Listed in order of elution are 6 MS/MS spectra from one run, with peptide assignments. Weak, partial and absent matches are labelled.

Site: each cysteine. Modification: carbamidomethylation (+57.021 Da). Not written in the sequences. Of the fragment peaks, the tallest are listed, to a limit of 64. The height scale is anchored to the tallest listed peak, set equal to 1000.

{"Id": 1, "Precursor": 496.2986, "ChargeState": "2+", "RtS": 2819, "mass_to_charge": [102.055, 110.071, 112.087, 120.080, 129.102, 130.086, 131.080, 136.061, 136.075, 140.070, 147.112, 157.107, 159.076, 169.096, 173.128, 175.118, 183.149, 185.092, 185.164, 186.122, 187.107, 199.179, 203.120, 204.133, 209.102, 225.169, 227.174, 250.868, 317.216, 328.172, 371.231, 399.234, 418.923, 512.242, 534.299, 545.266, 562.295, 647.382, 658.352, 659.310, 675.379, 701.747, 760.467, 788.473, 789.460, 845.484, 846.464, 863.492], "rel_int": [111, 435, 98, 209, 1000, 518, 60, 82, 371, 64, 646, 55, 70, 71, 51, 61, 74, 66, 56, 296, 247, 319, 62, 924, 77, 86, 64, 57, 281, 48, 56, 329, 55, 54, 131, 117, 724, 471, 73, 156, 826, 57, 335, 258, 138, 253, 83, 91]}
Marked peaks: no assignments
Candidate peptides: no reliable match
Neutral mass: 990.583 Da

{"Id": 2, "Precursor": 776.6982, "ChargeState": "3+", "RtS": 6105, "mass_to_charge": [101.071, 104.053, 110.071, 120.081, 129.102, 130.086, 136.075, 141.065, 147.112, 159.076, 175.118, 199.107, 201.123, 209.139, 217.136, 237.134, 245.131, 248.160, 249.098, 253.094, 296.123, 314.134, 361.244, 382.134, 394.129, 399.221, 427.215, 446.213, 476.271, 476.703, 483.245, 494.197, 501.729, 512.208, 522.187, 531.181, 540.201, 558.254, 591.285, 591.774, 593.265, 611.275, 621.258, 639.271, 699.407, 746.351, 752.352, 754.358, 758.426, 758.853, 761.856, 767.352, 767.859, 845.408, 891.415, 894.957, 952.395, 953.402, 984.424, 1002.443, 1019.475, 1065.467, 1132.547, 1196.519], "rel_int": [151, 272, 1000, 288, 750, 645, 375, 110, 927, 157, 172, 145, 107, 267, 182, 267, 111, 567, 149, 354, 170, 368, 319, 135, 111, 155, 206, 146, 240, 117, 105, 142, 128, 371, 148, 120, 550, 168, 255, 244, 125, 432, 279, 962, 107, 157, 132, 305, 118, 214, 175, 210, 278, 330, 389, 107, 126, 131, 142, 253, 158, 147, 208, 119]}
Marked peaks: y1 +K = 147.112, y2 +T = 248.160, y3 +L = 361.244, y4 +D = 476.271, y6 +YD = 754.358, y7 +H = 891.415, y7++ = 446.213, y8 +Q = 1019.475, y9 +L = 1132.547, y1-H2O = 129.102, y1-NH3 = 130.086, y8-NH3 = 1002.443, y8-NH3++ = 501.729, int(TPD-H2O) = 296.123, int(TPD) = 314.134, int(PTDL) = 427.215, int(HYDD) = 531.181, immonium Q = 101.071, immonium M = 104.053, immonium H = 110.071, immonium Y = 136.075
Candidate peptides:
1. ATPDHVPTDLM[+15.9949]LQHYDDLTK with an M+2 precursor: 0.55
2. ATPDH[+15.9949]VPTDLMLQHYDDLTK with an M+2 precursor: 0.20
3. ATP[+15.9949]DHVPTDLMLQHYDDLTK with an M+2 precursor: 0.10
Same sequence; the site is what is uncertain.
Neutral mass: 2327.073 Da (M+2 peak)

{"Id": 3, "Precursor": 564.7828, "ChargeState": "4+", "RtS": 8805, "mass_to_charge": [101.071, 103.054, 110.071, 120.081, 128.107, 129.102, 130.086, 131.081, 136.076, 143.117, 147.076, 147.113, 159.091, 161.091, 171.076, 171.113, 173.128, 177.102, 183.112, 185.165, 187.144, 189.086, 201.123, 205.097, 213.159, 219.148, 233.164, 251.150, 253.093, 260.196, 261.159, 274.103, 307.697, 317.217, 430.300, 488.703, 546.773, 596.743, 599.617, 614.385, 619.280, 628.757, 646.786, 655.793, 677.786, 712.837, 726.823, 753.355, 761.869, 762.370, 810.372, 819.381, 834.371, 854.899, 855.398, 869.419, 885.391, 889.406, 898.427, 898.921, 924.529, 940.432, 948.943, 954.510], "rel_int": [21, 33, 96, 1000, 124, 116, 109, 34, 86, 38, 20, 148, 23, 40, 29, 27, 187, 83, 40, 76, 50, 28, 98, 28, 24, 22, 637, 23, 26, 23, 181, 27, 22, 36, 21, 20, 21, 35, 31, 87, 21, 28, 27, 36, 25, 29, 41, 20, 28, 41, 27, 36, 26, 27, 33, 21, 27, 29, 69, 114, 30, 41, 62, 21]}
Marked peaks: y1 +K = 147.113, y2 +L = 260.196, y3 +G = 317.217, y4 +L = 430.300, y6 +PS = 614.385, y6++ = 307.697, y11++ = 655.793, y13++ +VI = 761.869, y14++ +D = 819.381, y15++ +A = 854.899, y16++ +S = 898.427, y17++ +T = 948.943, b2 +FI = 261.159, y1-H2O = 129.102, y1-NH3 = 130.086, y11-H2O++ = 646.786, y13-NH3++ = 753.355, y14-H2O++ = 810.372, y16-H2O++ = 889.406, y17-NH3++ = 940.432, a2 = 233.164, int(LG-CO) = 143.117, int(TS-CO) = 161.091, int(TS-H2O) = 171.076, int(LG) = 171.113, int(VT-CO) = 173.128, int(VT-H2O) = 183.112, int(IV-CO) = 185.165, int(TS) = 189.086, int(VT) = 201.123, int(IV) = 213.159, int(IH) = 251.150, int(SAD) = 274.103, immonium H = 110.071, immonium F = 120.081, y13++ M+1 = 762.370, y15++ M+1 = 855.398, y16++ M+1 = 898.921
Candidate peptides:
1. FIVTSADVIHDFCVPSLGLK with a potassium ion in place of a proton (+37.956 Da); the site is not settled: 0.90
Neutral mass: 2255.102 Da

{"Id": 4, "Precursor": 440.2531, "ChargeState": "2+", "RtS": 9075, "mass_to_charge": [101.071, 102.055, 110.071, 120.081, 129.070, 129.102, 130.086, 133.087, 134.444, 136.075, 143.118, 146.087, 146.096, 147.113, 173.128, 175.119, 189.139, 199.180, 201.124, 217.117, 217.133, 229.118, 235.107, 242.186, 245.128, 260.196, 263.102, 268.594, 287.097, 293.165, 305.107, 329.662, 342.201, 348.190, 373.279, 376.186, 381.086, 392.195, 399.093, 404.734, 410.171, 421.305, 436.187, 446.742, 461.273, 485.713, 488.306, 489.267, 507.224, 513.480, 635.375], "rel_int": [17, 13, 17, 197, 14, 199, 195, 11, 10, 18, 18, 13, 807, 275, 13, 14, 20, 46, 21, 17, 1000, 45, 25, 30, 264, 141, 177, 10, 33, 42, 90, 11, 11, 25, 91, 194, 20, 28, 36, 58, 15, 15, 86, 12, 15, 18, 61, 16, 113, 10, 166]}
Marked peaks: y1 +K = 147.113, y2 +L = 260.196, y3 +L = 373.279, y4 +D = 488.306, y5 +F = 635.375, b2 +[+26.0157]-AF = 245.128, b3 +F = 392.195, b4 +D = 507.224, y1-H2O = 129.102, y1-NH3 = 130.086, y2-H2O = 242.186, a2 = 217.133, int(DL-CO) = 201.124, int(DL) = 229.118, int(FD-CO) = 235.107, int(FD) = 263.102, int(DLL) = 342.201, int(FDL) = 376.186, int(FFD) = 410.171, int(FDLL) = 489.267, immonium F = 120.081
Candidate peptides:
1. [+26.0157]-AFFDLLK: 0.85
Modifications: an acetaldehyde adduct on the N-terminus
Intensity explained: 68%
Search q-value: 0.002
Neutral mass: 878.492 Da

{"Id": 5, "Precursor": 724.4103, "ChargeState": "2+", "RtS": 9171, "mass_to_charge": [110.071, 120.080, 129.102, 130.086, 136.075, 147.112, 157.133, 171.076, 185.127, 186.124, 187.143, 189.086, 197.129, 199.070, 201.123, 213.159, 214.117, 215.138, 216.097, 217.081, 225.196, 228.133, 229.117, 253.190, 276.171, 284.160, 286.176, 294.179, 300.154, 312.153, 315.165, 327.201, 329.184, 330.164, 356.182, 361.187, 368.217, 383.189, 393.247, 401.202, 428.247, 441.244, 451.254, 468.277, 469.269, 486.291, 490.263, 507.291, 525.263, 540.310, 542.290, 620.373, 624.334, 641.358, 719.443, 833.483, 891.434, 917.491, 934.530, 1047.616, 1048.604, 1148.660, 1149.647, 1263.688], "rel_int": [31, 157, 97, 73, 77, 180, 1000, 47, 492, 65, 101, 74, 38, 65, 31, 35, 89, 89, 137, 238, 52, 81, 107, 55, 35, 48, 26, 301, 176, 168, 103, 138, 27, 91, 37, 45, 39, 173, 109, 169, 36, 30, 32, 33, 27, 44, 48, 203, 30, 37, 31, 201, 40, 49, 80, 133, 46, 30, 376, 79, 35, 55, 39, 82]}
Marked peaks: no assignments
Candidate peptides: no reliable match
Neutral mass: 1446.806 Da

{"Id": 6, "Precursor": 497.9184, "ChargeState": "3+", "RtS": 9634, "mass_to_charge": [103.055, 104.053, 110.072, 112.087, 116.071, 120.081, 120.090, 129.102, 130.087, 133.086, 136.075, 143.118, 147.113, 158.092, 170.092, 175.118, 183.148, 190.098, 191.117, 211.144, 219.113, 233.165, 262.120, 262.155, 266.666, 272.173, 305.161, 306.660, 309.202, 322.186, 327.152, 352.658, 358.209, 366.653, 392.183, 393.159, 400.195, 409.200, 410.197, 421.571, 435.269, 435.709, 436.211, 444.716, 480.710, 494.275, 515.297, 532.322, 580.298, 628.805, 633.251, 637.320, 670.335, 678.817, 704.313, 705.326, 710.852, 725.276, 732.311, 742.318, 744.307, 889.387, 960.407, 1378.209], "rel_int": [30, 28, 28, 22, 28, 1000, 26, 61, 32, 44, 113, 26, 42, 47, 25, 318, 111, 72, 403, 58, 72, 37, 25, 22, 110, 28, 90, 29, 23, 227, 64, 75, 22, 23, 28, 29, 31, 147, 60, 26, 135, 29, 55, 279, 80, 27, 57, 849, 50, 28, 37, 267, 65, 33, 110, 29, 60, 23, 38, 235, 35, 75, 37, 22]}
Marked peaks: no assignments
Candidate peptides: not identified
Neutral mass: 1490.733 Da

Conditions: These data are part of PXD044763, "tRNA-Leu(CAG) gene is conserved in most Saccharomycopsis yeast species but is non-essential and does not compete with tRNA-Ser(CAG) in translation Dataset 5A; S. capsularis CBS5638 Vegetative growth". Sample: Saccharomycopsis capsularis. Conditions of this sample: strain: CBS5638; material: cells; time: 3 days (vegetative growth); medium: YPD agar. Proteolytic enzyme: trypsin. These are HCD spectra acquired on Q Exactive.